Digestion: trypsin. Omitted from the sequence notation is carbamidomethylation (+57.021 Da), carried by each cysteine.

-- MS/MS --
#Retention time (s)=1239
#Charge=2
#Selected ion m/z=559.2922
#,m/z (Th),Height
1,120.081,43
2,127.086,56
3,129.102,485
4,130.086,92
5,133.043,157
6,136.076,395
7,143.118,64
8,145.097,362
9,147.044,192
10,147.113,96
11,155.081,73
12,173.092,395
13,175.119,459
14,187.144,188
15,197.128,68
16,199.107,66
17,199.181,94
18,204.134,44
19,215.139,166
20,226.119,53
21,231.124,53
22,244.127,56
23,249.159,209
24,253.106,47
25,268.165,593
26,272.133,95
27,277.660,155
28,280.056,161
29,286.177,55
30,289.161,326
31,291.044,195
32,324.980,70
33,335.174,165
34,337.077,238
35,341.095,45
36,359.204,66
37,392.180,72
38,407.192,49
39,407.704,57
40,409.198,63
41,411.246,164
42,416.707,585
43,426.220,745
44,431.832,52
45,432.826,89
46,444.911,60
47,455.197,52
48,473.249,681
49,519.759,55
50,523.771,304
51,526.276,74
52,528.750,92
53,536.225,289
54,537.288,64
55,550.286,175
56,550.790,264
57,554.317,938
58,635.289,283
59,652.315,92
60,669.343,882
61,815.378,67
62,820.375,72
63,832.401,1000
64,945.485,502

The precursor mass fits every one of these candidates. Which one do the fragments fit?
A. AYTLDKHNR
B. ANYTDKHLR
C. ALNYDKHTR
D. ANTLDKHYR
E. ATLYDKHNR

Which one? E, ATLYDKHNR. b and y ions matched: 8 for A, 2 for B, 2 for C, 2 for D and 14 for E.

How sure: very high
Fragment annotation: y1 = 175.119 | y2 = 289.161 | y3 = 426.220 | y4 = 554.317 | y4^2 = 277.660 | y5 = 669.343 | y5^2 = 335.174 | y6 = 832.401 | y6^2 = 416.707 | y7 = 945.485 | y7^2 = 473.249 | y8^2 = 523.771 | b2 = 173.092 | b3 = 286.177 | y2-NH3 = 272.133 | y3-NH3 = 409.198 | y4-NH3 = 537.288 | y5-NH3 = 652.315 | y6-NH3 = 815.378 | y6-H2O^2 = 407.704 | b2-H2O = 155.081 | b3-H2O = 268.165 | a2 = 145.097 | parent-H2O^2 = 550.286 | int. TL-CO = 187.144 | int. TL-H2O = 197.128 | int. TL = 215.139 | int. DK = 244.127 | int. LYD = 392.180 | int. YDK = 407.192 | imm. Y = 136.076